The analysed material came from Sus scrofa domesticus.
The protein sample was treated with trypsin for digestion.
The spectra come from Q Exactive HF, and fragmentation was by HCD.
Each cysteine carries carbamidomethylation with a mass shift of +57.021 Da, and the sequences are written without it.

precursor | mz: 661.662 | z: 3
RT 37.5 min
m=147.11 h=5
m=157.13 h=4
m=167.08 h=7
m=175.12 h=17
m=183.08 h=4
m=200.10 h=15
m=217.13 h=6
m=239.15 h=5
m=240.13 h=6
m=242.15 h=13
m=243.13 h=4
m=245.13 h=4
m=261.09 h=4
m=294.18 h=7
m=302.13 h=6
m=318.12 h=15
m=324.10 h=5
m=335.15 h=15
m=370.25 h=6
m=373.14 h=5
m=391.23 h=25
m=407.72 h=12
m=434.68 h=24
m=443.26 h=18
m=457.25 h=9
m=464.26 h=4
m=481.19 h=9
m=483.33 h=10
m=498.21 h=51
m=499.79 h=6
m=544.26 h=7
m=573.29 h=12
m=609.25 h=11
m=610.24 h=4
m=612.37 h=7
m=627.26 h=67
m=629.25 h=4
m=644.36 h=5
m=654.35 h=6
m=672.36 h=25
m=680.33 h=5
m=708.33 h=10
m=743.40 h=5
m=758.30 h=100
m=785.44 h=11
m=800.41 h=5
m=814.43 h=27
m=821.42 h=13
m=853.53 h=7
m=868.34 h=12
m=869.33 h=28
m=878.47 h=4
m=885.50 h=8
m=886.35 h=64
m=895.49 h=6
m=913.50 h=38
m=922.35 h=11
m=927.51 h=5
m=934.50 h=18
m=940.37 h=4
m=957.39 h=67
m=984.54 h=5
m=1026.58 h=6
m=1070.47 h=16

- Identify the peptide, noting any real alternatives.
  IQKLESDVLAQMEYCR (prob. 99%)

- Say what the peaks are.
  175.12 y1; 200.10 int(AQ); 242.15 b2; 243.13 int(LE); 261.09 int(ME); 302.13 int(SDV); 318.12 y2-NH3; 324.10 int(YC); 335.15 y2; 370.25 b3; 407.72 b7++; 434.68 y6-H2O++; 457.25 b8++; 481.19 y3-NH3; 483.33 b4; 498.21 y3; 609.25 y4-H2O; 612.37 b5; 627.26 y4; 758.30 y5; 814.43 b7; 868.34 y6-H2O; 869.33 y6-NH3; 886.35 y6; 895.49 b8-H2O; 913.50 b8; 940.37 y7-NH3; 957.39 y7; 1026.58 b9; 1070.47 y8

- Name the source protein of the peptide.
  Fibrinogen beta chain (A0A8D0Z5X4), residues 213 to 228 (not unique: other genes encoding it, 8).

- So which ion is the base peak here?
  mz=758.30; ion=y5; description=the last 5 residues (MEYCR), charge 1+

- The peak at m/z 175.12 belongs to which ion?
  m/z 175.12, ion y1, the last residue (R), charge 1+.